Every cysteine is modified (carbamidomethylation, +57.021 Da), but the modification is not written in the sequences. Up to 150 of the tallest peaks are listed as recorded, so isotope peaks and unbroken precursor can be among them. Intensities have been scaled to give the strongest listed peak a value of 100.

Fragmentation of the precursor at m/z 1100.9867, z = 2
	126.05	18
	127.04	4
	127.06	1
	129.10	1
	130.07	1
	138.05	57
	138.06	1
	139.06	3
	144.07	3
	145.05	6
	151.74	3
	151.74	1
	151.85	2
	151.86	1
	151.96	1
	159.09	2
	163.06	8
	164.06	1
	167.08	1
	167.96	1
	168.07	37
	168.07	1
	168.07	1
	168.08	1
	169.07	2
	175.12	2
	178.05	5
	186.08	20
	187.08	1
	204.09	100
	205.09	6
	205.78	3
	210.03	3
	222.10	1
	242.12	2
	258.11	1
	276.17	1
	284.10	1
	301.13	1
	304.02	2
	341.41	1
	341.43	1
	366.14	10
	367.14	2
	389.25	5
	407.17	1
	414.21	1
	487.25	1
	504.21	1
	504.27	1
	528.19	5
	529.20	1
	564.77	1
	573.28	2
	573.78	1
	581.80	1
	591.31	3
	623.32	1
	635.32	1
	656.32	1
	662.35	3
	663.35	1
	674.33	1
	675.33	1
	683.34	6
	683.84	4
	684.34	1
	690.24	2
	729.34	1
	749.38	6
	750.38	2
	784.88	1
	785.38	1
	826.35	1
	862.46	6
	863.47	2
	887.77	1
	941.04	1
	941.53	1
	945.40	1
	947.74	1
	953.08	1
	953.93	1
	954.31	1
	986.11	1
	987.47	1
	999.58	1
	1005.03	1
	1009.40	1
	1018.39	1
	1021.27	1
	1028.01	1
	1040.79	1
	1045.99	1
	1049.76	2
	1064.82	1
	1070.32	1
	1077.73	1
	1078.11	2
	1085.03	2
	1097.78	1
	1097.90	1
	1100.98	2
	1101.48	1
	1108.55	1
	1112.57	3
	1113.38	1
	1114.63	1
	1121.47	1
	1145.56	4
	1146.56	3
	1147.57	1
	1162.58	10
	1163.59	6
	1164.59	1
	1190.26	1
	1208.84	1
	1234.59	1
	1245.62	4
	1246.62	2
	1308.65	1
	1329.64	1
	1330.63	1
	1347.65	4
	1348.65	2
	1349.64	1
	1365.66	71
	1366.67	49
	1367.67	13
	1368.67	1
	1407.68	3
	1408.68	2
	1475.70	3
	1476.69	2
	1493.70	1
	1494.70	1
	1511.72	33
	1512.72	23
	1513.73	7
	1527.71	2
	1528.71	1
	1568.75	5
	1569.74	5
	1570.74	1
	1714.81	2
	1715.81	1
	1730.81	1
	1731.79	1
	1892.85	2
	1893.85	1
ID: WN(HexNAc2Hex3Fuc1)LSASDITR (very likely, 90%)
PTMs: an N-glycan of composition HexNAc2Hex3Fuc1 on N2
Error: +2.7 ppm
Intensity explained: 76%
Bond coverage: 6 of 9
Taxon: Homo sapiens
Neutral mass: 2199.959 Da
Order not shown by the fragments: W1-N2, S6-D7, I8-T9
Assignments:
138.05	HexNAc fragment oxonium
139.06	HexNAc fragment oxonium M+1
144.07	HexNAc fragment oxonium
159.09	imm(W)
168.07	HexNAc-2H2O oxonium
175.12	y1
186.08	HexNAc-H2O oxonium
187.08	HexNAc-H2O oxonium M+1
204.09	HexNAc oxonium
205.09	HexNAc oxonium M+1
284.10	b2-NH3
301.13	b2
366.14	HexHexNAc oxonium
367.14	HexHexNAc oxonium M+1
389.25	y3
528.19	Hex2HexNAc oxonium
529.20	Hex2HexNAc oxonium M+1
591.31	y5
662.35	y6
663.35	y6 M+1
683.34	Y1^2
683.84	Y1^2 M+1
684.34	Y1^2 M+2
749.38	y7
750.38	y7 M+1
862.46	y8
863.47	y8 M+1
1100.98	p^2
1101.48	p^2 M+1
1162.58	Y0
1163.59	Y0 M+1
1164.59	Y0 M+2
1365.66	Y1
1366.67	Y1 M+1
1367.67	Y1 M+2
1368.67	Y1 M+3
1511.72	Y1+Fuc
1512.72	Y1+Fuc M+1
1513.73	Y1+Fuc M+2
1568.75	Y2
1569.74	Y2 M+1
1570.74	Y2 M+2
1714.81	Y2+Fuc
1715.81	Y2+Fuc M+1
1730.81	Y3
1892.85	Y4
1893.85	Y4 M+1

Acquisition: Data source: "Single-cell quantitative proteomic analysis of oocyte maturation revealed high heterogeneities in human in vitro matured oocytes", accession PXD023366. Source species: Homo sapiens. Experimental condition: material: oocyte (single cell); time: metaphase II; treatment: in vitro maturation. Cleavage enzyme: trypsin. Run on Q Exactive HF, fragmented with HCD.